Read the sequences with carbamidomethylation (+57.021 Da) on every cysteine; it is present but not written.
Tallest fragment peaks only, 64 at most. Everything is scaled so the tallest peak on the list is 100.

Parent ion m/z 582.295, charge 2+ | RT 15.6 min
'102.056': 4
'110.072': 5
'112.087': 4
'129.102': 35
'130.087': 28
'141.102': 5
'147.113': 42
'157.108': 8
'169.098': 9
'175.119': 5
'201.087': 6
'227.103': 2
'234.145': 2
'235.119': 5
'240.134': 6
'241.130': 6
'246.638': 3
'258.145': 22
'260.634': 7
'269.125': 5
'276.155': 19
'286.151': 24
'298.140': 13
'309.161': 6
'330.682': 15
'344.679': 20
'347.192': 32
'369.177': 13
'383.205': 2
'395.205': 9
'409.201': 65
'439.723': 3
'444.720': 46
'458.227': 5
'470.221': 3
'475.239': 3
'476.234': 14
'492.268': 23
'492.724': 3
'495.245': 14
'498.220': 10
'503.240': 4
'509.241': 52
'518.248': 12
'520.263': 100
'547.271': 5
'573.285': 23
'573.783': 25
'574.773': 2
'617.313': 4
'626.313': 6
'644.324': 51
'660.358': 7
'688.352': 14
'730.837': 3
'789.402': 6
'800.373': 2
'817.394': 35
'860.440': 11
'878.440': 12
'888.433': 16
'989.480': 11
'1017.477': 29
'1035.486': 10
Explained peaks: 147.113 [y1], 276.155 [y2], 347.192 [y3], 476.234 [y4], 547.271 [y5], 644.324 [y6], 878.440 [y8], 439.723 [y8++], 286.151 [b2], 383.205 [b3], 520.263 [b4], 617.313 [b5], 309.161 [b5++], 688.352 [b6], 344.679 [b6++], 817.394 [b7], 409.201 [b7++], 888.433 [b8], 444.720 [b8++], 1017.477 [b9], 509.241 [b9++], 129.102 [y1-H2O], 130.087 [y1-NH3], 258.145 [y2-H2O], 458.227 [y4-H2O], 626.313 [y6-H2O], 269.125 [b2-NH3], 503.240 [b4-NH3], 800.373 [b7-NH3], 492.268 [a4], 660.358 [a6], 789.402 [a7], 860.440 [a8], 989.480 [a9], 573.285 [prec-H2O++], 573.783 [prec-NH3++], 141.102 [internal PA-CO], 169.098 [internal PA], 201.087 [internal AE], 227.103 [internal EP], 235.119 [internal PH], 298.140 [internal PAE], 369.177 [internal PAEA], 498.220 [internal PAEAE], 102.056 [immonium E], 110.072 [immonium H], 112.087 [immonium R-NH3]
Call: REPHPAEAEK
ID confidence: firm
Not ruled out: none
Elemental formula: C49H78N16O17; Calculated monoisotopic mass: 1162.5731 Da; Residues the ladder does not order: R1-E2

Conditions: The sample material stems from Homo sapiens. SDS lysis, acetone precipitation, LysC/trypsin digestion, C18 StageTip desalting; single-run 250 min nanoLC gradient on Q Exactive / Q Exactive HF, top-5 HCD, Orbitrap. The sample: material: cell line; strain: TOV112DR. Peptides were generated by digestion with trypsin. Ions fragmented via HCD.